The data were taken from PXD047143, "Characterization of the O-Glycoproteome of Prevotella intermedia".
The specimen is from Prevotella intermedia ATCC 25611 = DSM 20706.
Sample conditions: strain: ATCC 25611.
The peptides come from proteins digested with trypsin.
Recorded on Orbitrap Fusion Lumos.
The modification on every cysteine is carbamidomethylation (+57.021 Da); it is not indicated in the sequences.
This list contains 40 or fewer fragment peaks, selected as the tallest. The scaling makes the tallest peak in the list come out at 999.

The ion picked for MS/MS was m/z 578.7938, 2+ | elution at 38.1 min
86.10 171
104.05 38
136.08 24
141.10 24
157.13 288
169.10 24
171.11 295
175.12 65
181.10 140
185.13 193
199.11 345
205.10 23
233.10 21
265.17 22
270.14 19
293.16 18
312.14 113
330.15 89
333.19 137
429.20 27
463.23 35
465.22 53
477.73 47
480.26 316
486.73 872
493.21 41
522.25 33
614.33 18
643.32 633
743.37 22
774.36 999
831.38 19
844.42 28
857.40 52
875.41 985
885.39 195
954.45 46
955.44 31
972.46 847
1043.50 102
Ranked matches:
1) IAPTMYFGTR, probability 99%
Modified residues: none; Precursor error: -1.4 ppm; Share of listed intensity explained: 95%; Precursor neutral mass: 1155.573 Da; Residues the ladder does not order: G8-T9
Peak annotations: [(86.10, "imm L/I"), (104.05, "imm M"), (136.08, "imm Y"), (141.10, "internal-AP-CO"), (157.13, "a2"), (169.10, "internal-AP"), (171.11, "internal-PT-CO"), (175.12, "y1"), (181.10, "internal-PT-H2O"), (185.13, "b2"), (199.11, "internal-PT"), (205.10, "internal-TM-CO"), (233.10, "internal-TM"), (270.14, "internal-APT"), (312.14, "internal-PTM-H2O"), (330.15, "internal-PTM"), (333.19, "y3"), (429.20, "y7-H2O^2+"), (463.23, "y4-NH3"), (477.73, "y8-H2O^2+"), (480.26, "y4"), (486.73, "y8^2+"), (493.21, "internal-PTMY"), (522.25, "y9^2+"), (643.32, "y5"), (774.36, "y6"), (857.40, "y7-H2O"), (875.41, "y7"), (954.45, "y8-H2O"), (955.44, "y8-NH3"), (972.46, "y8"), (1043.50, "y9")]